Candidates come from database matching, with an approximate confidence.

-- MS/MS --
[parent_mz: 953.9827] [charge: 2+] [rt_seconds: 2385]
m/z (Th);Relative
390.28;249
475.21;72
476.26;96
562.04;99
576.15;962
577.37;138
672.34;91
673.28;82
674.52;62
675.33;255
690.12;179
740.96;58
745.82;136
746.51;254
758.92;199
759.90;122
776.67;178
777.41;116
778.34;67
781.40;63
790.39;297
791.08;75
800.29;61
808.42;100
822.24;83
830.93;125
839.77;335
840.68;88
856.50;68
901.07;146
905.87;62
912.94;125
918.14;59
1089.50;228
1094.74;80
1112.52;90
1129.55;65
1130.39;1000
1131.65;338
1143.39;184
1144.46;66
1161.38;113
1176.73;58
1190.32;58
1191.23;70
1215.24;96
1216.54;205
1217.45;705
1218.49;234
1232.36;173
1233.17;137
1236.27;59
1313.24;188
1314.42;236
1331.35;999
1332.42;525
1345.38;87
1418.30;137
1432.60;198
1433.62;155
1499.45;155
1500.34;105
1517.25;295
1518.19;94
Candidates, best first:
#1 DIVM(ox)SQSPSSLAVSVGE(cam)K (medium, 70%)
Measured neutral mass: 1905.951 Da
Peak labels:
  475.21 b4
  562.04 b5
  576.15 y5
  675.33 y6
  690.12 b6
  777.41 b7
  778.34 b7 M+1
  781.40 y15-H2O++
  790.39 y15++
  839.77 y16++
  1130.39 y11
  1143.39 b11-H2O
  1161.38 b11
  1215.24 b12-NH3
  1217.45 y12
  1218.49 y12 M+1
  1232.36 b12
  1233.17 b12 M+1
  1314.42 b13-NH3
  1331.35 b13
  1332.42 b13 M+1
  1345.38 y13
  1432.60 y14
  1433.62 y14 M+1
  1499.45 b15-H2O
  1500.34 b15-H2O M+1

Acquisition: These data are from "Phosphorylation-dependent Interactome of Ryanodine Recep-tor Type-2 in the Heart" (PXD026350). This one is from Mus musculus. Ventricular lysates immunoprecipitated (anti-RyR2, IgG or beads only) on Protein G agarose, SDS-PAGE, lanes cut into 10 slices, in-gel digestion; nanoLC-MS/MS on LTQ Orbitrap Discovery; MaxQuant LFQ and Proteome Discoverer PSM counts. Sample conditions: material: heart ventricle lysate. Peptides were produced with trypsin as the protease. MS instrument: LTQ Orbitrap Discovery | fragmentation: CID. Low-resolution MS/MS; allow 0.5 m/z on fragment masses.